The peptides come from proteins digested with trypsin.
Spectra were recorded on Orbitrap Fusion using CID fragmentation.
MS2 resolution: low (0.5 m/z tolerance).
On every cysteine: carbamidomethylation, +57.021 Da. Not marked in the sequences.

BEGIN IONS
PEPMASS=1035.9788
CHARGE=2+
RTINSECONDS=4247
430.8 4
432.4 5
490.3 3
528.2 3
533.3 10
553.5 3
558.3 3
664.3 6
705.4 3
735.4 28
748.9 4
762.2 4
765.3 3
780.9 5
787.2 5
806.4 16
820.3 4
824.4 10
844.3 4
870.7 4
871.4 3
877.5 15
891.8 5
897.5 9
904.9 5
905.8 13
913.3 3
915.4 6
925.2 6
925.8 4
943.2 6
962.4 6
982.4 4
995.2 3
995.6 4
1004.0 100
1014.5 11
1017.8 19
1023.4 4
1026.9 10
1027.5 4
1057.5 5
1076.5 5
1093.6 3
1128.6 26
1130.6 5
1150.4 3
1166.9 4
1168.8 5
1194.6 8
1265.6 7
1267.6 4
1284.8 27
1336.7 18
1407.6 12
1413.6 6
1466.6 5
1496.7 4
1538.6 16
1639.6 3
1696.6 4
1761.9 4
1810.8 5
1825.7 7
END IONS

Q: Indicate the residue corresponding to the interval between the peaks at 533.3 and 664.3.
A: Delta = 131.0; match: methionine (M) (residue mass 131.0).

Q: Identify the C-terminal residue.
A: K, lysine.

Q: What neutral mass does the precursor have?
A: By the relation M = (m/z − 1.00728) × 2, M is 2069.943 Da.

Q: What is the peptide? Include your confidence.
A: FLYSM(ox)EGVNHAAAMTGEVK - 99%

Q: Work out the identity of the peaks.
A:
| m/z | ion |
|---|---|
| 533.3 | y5 |
| 664.3 | y6 |
| 735.4 | y7 |
| 780.9 | y15 2+ |
| 787.2 | b6 |
| 806.4 | y8 |
| 824.4 | y16 2+ |
| 844.3 | b7 |
| 877.5 | y9 |
| 905.8 | y17 2+ |
| 915.4 | a8 |
| 1014.5 | y10 |
| 1026.9 | p-H2O 2+ |
| 1057.5 | b9 |
| 1128.6 | y11 |
| 1194.6 | b10 |
| 1265.6 | b11 |
| 1267.6 | y13-NH3 |
| 1284.8 | y13 |
| 1336.7 | b12 |
| 1407.6 | b13 |
| 1413.6 | y14 |
| 1538.6 | b14 |
| 1639.6 | b15 |
| 1810.8 | y17 |
| 1825.7 | b17 |

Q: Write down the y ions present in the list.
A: y5, y6, y7, y8, y9, y10, y11, y13, y14, y15, y16 and y17.

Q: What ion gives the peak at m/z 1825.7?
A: The ion observed at m/z 1825.7 is b17. It represents the first 17 residues (FLYSMEGVNHAAAMTGE), charge 1+.